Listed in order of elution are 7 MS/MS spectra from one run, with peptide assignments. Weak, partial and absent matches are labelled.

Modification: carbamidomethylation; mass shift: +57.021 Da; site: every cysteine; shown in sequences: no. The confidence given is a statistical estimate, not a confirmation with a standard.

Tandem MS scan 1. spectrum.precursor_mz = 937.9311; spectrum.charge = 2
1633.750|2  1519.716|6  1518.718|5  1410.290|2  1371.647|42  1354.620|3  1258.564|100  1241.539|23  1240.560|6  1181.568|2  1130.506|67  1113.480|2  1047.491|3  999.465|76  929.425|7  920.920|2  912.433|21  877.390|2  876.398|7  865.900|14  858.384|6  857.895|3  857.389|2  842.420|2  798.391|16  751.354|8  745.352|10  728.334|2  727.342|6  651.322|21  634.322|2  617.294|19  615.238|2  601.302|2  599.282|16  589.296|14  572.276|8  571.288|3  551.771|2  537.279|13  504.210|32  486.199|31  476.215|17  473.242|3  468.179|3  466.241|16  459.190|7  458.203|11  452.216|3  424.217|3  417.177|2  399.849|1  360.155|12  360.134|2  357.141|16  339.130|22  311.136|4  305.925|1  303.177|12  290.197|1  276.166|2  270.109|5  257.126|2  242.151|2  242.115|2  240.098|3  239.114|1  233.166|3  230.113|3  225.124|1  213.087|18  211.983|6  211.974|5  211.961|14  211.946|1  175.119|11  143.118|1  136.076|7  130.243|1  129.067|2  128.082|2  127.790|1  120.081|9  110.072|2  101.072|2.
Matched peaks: 175.119 -> y1 | 303.177 -> y2 | 466.241 -> y3 | 537.279 -> y4 | 651.322 -> y5 | 798.391 -> y6 | 912.433 -> y7 | 999.465 -> y8 | 1130.506 -> y9 | 1258.564 -> y10 | 1371.647 -> y11 | 1518.718 -> y12 | 1633.750 -> y13 | 865.900 -> y14++ | 242.115 -> b3 | 357.141 -> b4 | 504.210 -> b5 | 617.294 -> b6 | 745.352 -> b7 | 876.398 -> b8 | 1113.480 -> y9-NH3 | 1240.560 -> y10-H2O | 1241.539 -> y10-NH3 | 1354.620 -> y11-NH3 | 751.354 -> y12-NH3++ | 857.389 -> y14-NH3++ | 339.130 -> b4-H2O | 486.199 -> b5-H2O | 599.282 -> b6-H2O | 727.342 -> b7-H2O | 858.384 -> b8-H2O | 476.215 -> a5 | 589.296 -> a6 | 213.087 -> PD internal | 242.151 -> IQ internal | 270.109 -> GPD internal | 360.155 -> PDF internal | 417.177 -> GPDF internal | 473.242 -> PDFI internal | 601.302 -> PDFIQ internal | 101.072 -> imm Q | 120.081 -> imm F | 136.076 -> imm Y | 857.895 -> y14-NH3++ isotope | 1519.716 -> y12 isotope
Top candidate: SGPDFIQMSNFNAYQR, probability 0.99
Formula: C82H119N23O26S; Protein match: RB-associated KRAB zinc finger protein (RBAK, Q9NYW8); Measured neutral mass: 1873.848 Da; Order not fixed by the main ion series: S1-G2

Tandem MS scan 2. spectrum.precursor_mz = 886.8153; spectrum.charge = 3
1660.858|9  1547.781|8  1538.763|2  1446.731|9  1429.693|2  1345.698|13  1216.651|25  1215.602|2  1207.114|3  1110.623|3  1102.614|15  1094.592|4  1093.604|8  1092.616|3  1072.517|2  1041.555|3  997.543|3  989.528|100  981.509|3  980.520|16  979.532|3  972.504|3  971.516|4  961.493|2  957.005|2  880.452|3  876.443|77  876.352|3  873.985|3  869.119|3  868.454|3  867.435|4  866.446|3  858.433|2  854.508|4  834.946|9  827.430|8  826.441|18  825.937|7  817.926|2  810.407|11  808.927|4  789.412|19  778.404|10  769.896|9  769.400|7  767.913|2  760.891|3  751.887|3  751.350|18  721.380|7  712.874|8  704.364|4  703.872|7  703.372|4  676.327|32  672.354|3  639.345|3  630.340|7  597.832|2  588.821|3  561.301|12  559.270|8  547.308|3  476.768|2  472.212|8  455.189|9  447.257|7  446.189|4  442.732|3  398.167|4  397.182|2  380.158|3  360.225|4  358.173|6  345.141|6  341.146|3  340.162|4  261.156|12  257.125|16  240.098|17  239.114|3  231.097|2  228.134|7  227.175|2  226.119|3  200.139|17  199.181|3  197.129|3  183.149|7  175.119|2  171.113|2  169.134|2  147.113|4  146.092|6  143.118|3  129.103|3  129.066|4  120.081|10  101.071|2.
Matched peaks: 147.113 -> y1 | 261.156 -> y2 | 360.225 -> y3 | 447.257 -> y4 | 561.301 -> y5 | 676.327 -> y6 | 789.412 -> y7 | 876.443 -> y8 | 989.528 -> y9 | 1102.614 -> y10 | 1216.651 -> y11 | 1345.698 -> y12 | 1547.781 -> y14 | 1093.604 -> y20++ | 129.103 -> y1-H2O | 858.433 -> y8-H2O | 971.516 -> y9-H2O | 972.504 -> y9-NH3 | 547.308 -> b10-H2O++ | 597.832 -> b11-H2O++ | 826.441 -> b15-H2O++ | 129.066 -> a1 | 143.118 -> GI-CO internal | 171.113 -> GI internal | 199.181 -> IL-CO internal | 200.139 -> NL-CO internal | 227.175 -> IL internal | 228.134 -> NL internal | 231.097 -> TE internal | 345.141 -> TEN internal | 446.189 -> TTEN internal
Top candidate: (+42.01)-NMGKNLKGILTTENILSIDNSVNK, probability 0.85; NMGK(+42.01)NLKGILTTENILSIDNSVNK, probability 0.10
The site of the modification is ambiguous.
Formula: C113H196N32O39S; Protein match: Zinc finger protein 770 (ZNF770, Q6IQ21); Measured neutral mass: 2657.424 Da; Order not fixed by the main ion series: N1-K4, N5-L10

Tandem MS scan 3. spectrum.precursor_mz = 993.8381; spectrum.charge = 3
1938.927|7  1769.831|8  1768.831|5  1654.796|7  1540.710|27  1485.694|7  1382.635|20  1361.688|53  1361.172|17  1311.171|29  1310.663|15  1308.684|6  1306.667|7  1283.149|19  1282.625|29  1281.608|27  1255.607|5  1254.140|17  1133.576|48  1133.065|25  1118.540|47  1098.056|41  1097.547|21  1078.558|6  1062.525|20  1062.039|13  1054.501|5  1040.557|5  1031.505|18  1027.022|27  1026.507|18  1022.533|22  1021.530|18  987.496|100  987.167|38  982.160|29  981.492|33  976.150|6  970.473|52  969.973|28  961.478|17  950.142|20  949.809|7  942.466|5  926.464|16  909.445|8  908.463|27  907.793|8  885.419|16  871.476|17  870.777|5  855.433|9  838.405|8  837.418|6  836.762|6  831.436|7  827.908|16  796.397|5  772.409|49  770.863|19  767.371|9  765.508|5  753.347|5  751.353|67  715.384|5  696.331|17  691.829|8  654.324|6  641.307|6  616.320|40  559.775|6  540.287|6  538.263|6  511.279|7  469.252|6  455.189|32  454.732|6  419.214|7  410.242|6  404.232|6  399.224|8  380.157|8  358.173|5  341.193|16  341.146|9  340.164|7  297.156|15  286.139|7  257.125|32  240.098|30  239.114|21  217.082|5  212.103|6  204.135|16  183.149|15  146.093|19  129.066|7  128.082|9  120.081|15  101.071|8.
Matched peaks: 1768.831 -> y16 | 1062.039 -> y19++ | 1097.547 -> y20++ | 1133.065 -> y21++ | 1254.140 -> y23++ | 101.071 -> imm Q | 120.081 -> imm F | 1098.056 -> y20++ isotope | 1133.576 -> y21++ isotope | 1769.831 -> y16 isotope
Top candidate: (+42.01)-TLTDELAALQITGVKTTCLCPNFVNTG, probability 0.60
Measured neutral mass: 2978.492 Da

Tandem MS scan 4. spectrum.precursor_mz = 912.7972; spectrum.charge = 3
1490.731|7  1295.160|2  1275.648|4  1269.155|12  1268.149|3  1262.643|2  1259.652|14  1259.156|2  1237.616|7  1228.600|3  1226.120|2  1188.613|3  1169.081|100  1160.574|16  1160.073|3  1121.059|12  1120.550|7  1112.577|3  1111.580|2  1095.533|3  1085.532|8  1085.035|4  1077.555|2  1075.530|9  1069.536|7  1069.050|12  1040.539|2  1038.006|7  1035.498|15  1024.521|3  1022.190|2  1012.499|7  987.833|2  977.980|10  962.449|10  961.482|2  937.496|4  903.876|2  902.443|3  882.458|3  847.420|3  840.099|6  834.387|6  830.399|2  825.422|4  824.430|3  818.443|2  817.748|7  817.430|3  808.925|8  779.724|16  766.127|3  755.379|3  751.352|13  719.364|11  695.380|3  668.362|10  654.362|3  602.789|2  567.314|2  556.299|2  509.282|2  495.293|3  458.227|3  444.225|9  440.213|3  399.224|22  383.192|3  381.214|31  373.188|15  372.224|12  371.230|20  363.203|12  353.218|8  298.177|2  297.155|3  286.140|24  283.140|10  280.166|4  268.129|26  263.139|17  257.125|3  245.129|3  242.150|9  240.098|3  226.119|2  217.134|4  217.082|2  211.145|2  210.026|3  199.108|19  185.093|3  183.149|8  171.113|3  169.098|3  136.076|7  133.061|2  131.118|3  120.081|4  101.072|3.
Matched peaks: 263.139 -> y2 | 556.299 -> y4 | 719.364 -> y5 | 834.387 -> y6 | 962.449 -> y7 | 1075.530 -> y8 | 1188.613 -> y9 | 1275.648 -> y10 | 1490.731 -> y12 | 977.980 -> y16++ | 1035.498 -> y17++ | 1085.035 -> y18++ | 1120.550 -> y19++ | 1169.081 -> y20++ | 199.108 -> b2 | 286.140 -> b3 | 399.224 -> b4 | 567.314 -> b6 | 882.458 -> b9 | 245.129 -> y2-H2O | 1160.574 -> y20-NH3++ | 268.129 -> b3-H2O | 381.214 -> b4-H2O | 1160.073 -> b21-NH3++ | 1228.600 -> b22-NH3++ | 171.113 -> a2 | 371.230 -> a4 | 169.098 -> PA internal | 183.149 -> LP-CO internal | 185.093 -> PS internal | 211.145 -> LP internal | 217.082 -> DT internal | 242.150 -> IQ internal | 280.166 -> PSL-H2O internal | 298.177 -> PSL internal | 383.192 -> PAVD internal | 101.072 -> imm Q | 120.081 -> imm F | 136.076 -> imm Y | 1085.532 -> y18++ isotope | 1121.059 -> y19++ isotope
Top candidate: TPSLPAVDTSYINTSLIQDYRHPF with an M+1 precursor, probability 0.90
Formula: C124H187N31O39; Protein match: E3 SUMO-protein ligase PIAS1 (PIAS1, O75925); Measured neutral mass: 2735.370 Da (M+1 peak); Order not fixed by the main ion series: T1-P2, S10-I12, N13-T14, R21-H22, P23-F24

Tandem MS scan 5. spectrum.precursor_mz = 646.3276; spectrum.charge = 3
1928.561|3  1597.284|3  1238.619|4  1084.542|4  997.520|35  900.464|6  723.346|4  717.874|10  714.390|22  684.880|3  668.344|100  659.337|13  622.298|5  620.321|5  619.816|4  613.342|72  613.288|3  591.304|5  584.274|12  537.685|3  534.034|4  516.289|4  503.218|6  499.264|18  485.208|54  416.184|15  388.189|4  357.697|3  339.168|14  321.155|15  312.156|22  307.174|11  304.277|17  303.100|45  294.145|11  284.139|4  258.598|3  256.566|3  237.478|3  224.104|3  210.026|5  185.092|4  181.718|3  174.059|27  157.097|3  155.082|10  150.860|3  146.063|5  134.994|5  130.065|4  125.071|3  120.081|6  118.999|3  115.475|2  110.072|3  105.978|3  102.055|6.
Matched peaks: 516.289 -> y5 | 613.342 -> y6 | 307.174 -> y6++ | 714.390 -> y7 | 357.697 -> y7++ | 900.464 -> y8 | 997.520 -> y9 | 499.264 -> y9++ | 1084.542 -> y10 | 591.304 -> y11++ | 1238.619 -> y12 | 619.816 -> y12++ | 668.344 -> y13++ | 717.874 -> y14++ | 174.059 -> b1 | 303.100 -> b2 | 416.184 -> b3 | 503.218 -> b4 | 659.337 -> y13-H2O++ | 485.208 -> b4-H2O | 584.274 -> b5-H2O | 146.063 -> a1 | 388.189 -> a3 | 155.082 -> PG internal | 157.097 -> PS-CO internal | 185.092 -> PS internal | 284.139 -> PW internal | 339.168 -> PGPS internal | 622.298 -> PGPSPW internal | 102.055 -> imm E | 620.321 -> y12++ isotope
Top candidate: (+42.01)-MELSVPGPSPWTPAAQAR, probability 0.99
Formula: C86H133N23O26S; Protein match: Zinc finger protein 16 (ZNF16, P17020); Measured neutral mass: 1935.961 Da; Order not fixed by the main ion series: A14-R18

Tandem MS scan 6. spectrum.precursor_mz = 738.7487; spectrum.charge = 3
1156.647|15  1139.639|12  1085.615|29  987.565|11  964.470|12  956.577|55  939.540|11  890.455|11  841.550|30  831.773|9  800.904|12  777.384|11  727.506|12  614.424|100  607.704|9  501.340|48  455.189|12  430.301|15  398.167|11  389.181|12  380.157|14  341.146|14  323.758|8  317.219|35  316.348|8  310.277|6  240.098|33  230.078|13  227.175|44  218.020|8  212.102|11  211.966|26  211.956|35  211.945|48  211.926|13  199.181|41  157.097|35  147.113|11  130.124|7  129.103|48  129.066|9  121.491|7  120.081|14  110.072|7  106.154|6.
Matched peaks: 147.113 -> y1 | 317.219 -> y3 | 430.301 -> y4 | 501.340 -> y5 | 614.424 -> y6 | 727.506 -> y7 | 841.550 -> y8 | 956.577 -> y9 | 1085.615 -> y10 | 1156.647 -> y11 | 341.146 -> b3 | 129.103 -> y1-H2O | 1139.639 -> y11-NH3 | 199.181 -> LL-CO internal | 227.175 -> LL internal | 230.078 -> DN internal | 120.081 -> imm F
Top candidate: PQDKIVFTKAEDNLLALGLK with an M+1 precursor, probability 0.60; PQ(+0.98)DKIVFTKAEDNLLALGLK, probability 0.25
Deamidation and a 13C precursor both add about 1 Da.
Protein match: GON-4-like protein (GON4L, Q3T8J9); Measured neutral mass: 2213.224 Da (M+1 peak)

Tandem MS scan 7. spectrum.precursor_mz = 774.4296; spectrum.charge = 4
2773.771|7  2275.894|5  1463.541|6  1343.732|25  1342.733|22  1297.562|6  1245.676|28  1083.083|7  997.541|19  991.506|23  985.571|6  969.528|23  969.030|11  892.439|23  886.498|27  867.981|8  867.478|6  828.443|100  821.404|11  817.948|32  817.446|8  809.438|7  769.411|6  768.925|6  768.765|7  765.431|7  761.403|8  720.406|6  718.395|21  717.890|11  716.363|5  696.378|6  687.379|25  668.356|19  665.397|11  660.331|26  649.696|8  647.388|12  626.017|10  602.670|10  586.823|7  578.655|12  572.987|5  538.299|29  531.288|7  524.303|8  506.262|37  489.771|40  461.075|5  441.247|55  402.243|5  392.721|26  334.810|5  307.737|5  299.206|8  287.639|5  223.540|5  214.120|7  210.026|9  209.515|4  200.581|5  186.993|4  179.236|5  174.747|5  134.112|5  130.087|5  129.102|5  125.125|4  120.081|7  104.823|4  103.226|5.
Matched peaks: 402.243 -> y4 | 531.288 -> y5 | 660.331 -> y6 | 886.498 -> y8 | 985.571 -> y9 | 1245.676 -> y11 | 1342.733 -> y12 | 720.406 -> y13++ | 768.925 -> y14++ | 817.446 -> y15++ | 828.443 -> b17++ | 867.981 -> b18-H2O++ | 214.120 -> GVG internal | 1343.732 -> y12 isotope
Top candidate: (-17.03)-QVLADMRGVGLGPALPPPPPYVILEEGGIR, probability 0.90
Formula: C142H228N36O39S; Protein match: Testis-specific Y-encoded-like protein 2 (TSPYL2, Q9H2G4); Measured neutral mass: 3093.689 Da; Order not fixed by the main ion series: Q1-L15, P20-Y21, G27-R30

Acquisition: The biological material was derived from Homo sapiens. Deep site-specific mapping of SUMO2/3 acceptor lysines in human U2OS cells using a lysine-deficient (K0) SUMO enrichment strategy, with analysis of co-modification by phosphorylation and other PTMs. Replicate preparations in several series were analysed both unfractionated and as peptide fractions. Fragmentation type: HCD.